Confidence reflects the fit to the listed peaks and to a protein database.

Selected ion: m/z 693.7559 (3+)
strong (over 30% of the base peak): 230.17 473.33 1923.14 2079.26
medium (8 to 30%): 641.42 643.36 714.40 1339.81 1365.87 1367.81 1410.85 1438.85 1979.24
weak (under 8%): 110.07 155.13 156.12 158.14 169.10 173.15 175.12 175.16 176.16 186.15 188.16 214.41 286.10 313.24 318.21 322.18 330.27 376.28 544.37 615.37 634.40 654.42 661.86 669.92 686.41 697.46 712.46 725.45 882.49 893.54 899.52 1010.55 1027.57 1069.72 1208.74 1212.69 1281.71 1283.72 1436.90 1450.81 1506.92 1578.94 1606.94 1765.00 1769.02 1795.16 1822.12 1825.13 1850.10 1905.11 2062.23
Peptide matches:
1. (tmt)-GQK(succ)APAQK(tmt)APAPK(tmt) (strong)
PTMs: a TMT 6/10/11-plex tag on the N-terminus, succinylation on K3, a TMT 6/10/11-plex tag on K8 and a TMT 6/10/11-plex tag on K13 | Molecular formula: C85[13C]12H162N21[15N]3O25 | Calculated mass: 2078.2457 Da | Bonds covered: 9 of 12 | Taxon: Homo sapiens | Observed mass: 2078.246 Da | Order not fixed by the main ion series: G1-K3, P5-A6
Peak assignments: 230.17 (intact tag) | 322.18 (b3++) | 376.28 (y1) | 473.33 (y2) | 544.37 (y3) | 615.37 (a3) | 641.42 (y4) | 643.36 (b3) | 654.42 (int PAQK(tmt)) | 686.41 (a4) | 712.46 (y5) | 714.40 (b4) | 725.45 (int PAQK(tmt)A) | 882.49 (b6) | 1010.55 (b7) | 1069.72 (y6) | 1339.81 (a8) | 1365.87 (y9) | 1367.81 (b8) | 1410.85 (a9) | 1436.90 (y10) | 1438.85 (b9) | 1578.94 (a11) | 1606.94 (b11) | 2079.26 (precursor)

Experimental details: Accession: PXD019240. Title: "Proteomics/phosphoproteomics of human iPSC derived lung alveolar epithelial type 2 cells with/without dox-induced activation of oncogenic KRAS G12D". Sample: Homo sapiens. Recorded for this sample: strain: iPSC line with NKX2-1 GFP and SFTPC tdTomato reporters; material: iPSC-derived alveolar epithelial type 2 cells; genotype: doxycycline-inducible KRAS G12D in AAVS1; extract: whole proteome; tmt mix: doxycycline vs vehicle. The proteins were cleaved with trypsin. Measurements were performed with Q Exactive HF-X as the instrument. Processing: isotope clusters collapsed and converted to charge 1; other peaks left as measured.